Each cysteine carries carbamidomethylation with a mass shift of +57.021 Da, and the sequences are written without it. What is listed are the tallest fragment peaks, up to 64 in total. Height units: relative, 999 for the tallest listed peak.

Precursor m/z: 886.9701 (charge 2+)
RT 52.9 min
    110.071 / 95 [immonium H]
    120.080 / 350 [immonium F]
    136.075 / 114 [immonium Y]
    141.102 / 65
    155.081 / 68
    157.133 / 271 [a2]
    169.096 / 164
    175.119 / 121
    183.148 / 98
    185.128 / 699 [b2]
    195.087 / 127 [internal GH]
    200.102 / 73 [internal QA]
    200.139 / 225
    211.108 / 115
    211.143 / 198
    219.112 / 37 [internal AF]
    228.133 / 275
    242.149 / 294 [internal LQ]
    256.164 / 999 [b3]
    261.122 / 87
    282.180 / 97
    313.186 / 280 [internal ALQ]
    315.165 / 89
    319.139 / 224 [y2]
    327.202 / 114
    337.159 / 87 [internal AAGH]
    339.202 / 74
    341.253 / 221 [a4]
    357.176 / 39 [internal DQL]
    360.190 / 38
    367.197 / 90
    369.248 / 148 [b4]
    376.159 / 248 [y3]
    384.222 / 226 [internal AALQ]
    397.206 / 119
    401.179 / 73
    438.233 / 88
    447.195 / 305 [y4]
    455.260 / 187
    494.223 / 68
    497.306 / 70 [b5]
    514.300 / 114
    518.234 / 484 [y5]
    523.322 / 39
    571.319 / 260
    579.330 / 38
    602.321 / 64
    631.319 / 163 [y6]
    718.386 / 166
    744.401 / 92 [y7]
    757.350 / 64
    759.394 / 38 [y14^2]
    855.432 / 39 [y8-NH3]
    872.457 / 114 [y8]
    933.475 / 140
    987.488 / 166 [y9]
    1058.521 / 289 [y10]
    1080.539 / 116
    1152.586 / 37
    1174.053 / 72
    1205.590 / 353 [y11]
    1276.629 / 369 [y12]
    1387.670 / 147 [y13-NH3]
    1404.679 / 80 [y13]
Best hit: IAALQAFADQLIAAGHY - confident
Modified residues: none
Calculated monoisotopic mass: 1771.9257 Da
Precursor mass error: -0.0 ppm
Explained intensity: 67%
Bond coverage: 14 of 16
From protein: Spectrin alpha chain, non-erythrocytic 1 (SPTAN1, Q13813)
Position in protein: 1501-1517
Protein's organism: Homo sapiens
Observed mass: 1771.926 Da
Stretches of unproven order: I1-A2, H16-Y17

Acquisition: The sample comes from Homo sapiens. Fragmentation by HCD.